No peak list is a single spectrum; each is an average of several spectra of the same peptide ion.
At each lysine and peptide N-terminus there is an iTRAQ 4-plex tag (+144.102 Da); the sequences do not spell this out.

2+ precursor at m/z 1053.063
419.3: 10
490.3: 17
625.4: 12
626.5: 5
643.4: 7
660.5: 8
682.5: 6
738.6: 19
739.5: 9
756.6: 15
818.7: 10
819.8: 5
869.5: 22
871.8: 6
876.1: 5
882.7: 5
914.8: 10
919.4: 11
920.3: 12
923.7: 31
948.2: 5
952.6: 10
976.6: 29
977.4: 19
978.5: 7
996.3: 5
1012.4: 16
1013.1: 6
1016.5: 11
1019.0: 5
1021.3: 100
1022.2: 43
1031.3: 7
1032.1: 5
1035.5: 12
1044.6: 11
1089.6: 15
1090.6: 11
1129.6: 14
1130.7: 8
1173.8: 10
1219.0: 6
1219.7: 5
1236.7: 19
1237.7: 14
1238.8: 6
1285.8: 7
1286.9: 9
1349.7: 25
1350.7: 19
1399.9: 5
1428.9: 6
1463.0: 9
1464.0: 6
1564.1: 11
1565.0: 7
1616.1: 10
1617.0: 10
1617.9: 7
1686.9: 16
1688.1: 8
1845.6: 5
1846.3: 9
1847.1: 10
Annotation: y3 +PFR (419.3) | y4 +A (490.3) | y6 +GI (660.5) | y9 +TGT (919.4) | y10 +G (976.6) | y11 +L (1089.6) | y12 +M[+15.9949] (1236.7) | y13 +I (1349.7) | y14 +I (1463.0) | y18++ (923.7) | b6 (756.6) | b7 +I (869.5) | b8 +M[+15.9949] (1016.5) | b9 +L (1129.6) | b16 (1686.9) | y12-NH3 (1219.7) | y18-H2O++ (914.8) | b5-H2O (625.4) | b6-H2O (738.6) | b13-NH3 (1428.9) | y10 isotope (977.4) | y11 isotope (1090.6) | b9 isotope (1130.7) | y12 isotope (1237.7) | y13 isotope (1350.7) | y14 isotope (1464.0) | b16 isotope (1688.1)
Call: DPNATIIM[+15.9949]LGTGTGIAPFR, probability 0.99
Chemical formula: C90[13C]3H153N24[15N]O28S; Theoretical neutral mass: 2104.1109 Da; Share of listed intensity explained: 49%; Source protein: Ferredoxin--NADP reductase, leaf isozyme 1, chloroplastic (LFNR1, Q9FKW6); Position in protein: 206-224; Species: Arabidopsis thaliana; Residues whose order the peaks leave open: P2-T5, T11-T13, G14-I15, P17-R19

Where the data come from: organism=Arabidopsis thaliana. Fragmentation type: CID. Low-resolution MS/MS; allow 0.5 m/z on fragment masses.